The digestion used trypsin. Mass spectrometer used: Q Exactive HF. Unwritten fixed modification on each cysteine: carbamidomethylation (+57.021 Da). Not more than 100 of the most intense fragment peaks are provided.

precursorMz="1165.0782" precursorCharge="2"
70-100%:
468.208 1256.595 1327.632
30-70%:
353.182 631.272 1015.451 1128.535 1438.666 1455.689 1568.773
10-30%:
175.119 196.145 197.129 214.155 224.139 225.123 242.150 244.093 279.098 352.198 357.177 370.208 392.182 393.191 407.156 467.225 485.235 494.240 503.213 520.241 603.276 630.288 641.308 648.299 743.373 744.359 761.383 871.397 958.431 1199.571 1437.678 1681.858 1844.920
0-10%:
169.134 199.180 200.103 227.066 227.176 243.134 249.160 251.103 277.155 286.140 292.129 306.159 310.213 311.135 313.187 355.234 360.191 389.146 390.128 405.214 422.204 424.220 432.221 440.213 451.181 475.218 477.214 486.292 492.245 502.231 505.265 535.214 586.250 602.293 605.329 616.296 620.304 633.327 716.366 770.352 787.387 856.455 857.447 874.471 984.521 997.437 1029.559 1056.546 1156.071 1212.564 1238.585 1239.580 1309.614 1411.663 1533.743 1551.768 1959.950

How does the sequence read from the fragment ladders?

Since the precursor at m/z 1165.0782 has charge 2+, its neutral mass is 2328.142 Da.

y ions, from the C-terminus, starting at water plus a proton (19.018):
y1 175.119: +156.101 = R
y2 306.159: +131.040 = M
y3 393.191: +87.032 = S
y4 494.240: +101.049 = T
y5 641.308: +147.068 = F
y6 770.352: +129.044 = E
y7 871.397: +101.045 = T
y8 958.431: +87.034 = S
y9 1015.451: +57.020 = G
y10 1128.535: +113.084 = L/I
y11 1199.571: +71.036 = A
y12 1256.595: +57.024 = G
y13 1327.632: +71.037 = A
y14 1455.689: +128.057 = Q
y15 1568.773: +113.084 = L/I
y16 1681.858: +113.085 = L/I
y17 1844.920: +163.062 = Y
y18 1959.950: +115.030 = D
Remaining mass between the last y ion and MH+: 369.20 = residues left unassigned

The b ladder begins at 1.007 (a proton) and is read from the N-terminus:
b2 242.150: +241.143 = a gap, perhaps L/I + Q
b3 370.208: +128.058 = Q
b4 485.235: +115.027 = D
b5 648.299: +163.064 = Y
b6 761.383: +113.084 = L/I
b7 874.471: +113.088 = L/I

What the steps support is [241.143 Da]QDYLLQAGALGSTEFTSMR; they leave the rest open. L stands for leucine or isoleucine, which have the same mass.

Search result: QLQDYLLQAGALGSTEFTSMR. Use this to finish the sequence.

- QL: calculated 241.143, observed 241.143
Total: 2328.142 Da calculated, 2328.142 Da from the precursor.

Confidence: near certain, 99%
Peak identities: 175.119 y1, 306.159 y2, 393.191 y3, 494.240 y4, 641.308 y5, 770.352 y6, 871.397 y7, 958.431 y8, 1015.451 y9, 1128.535 y10, 1199.571 y11, 1256.595 y12, 1327.632 y13, 1455.689 y14, 1568.773 y15, 1681.858 y16, 1844.920 y17, 1959.950 y18, 242.150 b2, 370.208 b3, 485.235 b4, 648.299 b5, 761.383 b6, 874.471 b7, 477.214 y4-NH3, 997.437 y9-H2O, 1238.585 y12-H2O, 1309.614 y13-H2O, 1437.678 y14-H2O, 1438.666 y14-NH3, 224.139 b2-H2O, 225.123 b2-NH3, 352.198 b3-H2O, 353.182 b3-NH3, 467.225 b4-H2O, 468.208 b4-NH3, 630.288 b5-H2O, 631.272 b5-NH3, 743.373 b6-H2O, 744.359 b6-NH3, 856.455 b7-H2O, 857.447 b7-NH3, 984.521 b8-H2O, 1056.546 b9-NH3, 214.155 a2, 620.304 a5, 1156.071 precursor-H2O²⁺, 199.180 LL-CO internal, 200.103 QA internal, 227.176 LL internal, 244.093 QD internal, 249.160 YL-CO internal, 251.103 DY-CO internal, 277.155 YL internal, 279.098 DY internal, 313.187 LQA internal, 355.234 LLQ internal, 357.177 LQD internal, 392.182 DYL internal, 407.156 QDY internal, 505.265 DYLL internal, 520.241 LQDY internal, 1239.580 y12-H2O M+1